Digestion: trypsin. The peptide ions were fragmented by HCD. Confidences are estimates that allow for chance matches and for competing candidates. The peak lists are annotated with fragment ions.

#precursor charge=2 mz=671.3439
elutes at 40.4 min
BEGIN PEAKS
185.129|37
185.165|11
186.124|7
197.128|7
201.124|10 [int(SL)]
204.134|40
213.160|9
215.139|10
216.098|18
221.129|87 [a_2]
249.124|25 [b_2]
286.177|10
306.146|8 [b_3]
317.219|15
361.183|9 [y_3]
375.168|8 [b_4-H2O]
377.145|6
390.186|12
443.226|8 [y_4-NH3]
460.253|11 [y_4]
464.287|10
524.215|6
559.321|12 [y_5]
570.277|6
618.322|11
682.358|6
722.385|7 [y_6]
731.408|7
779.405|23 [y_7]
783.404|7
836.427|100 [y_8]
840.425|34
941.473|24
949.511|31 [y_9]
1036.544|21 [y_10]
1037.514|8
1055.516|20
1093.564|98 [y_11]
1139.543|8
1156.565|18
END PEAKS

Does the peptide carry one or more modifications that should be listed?
No modification to report.

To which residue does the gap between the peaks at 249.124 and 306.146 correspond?
The interval measures 57.022 and matches glycine (G), residue mass 57.021.

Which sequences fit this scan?
TFGSLGGYVVGER
Probability: 0.99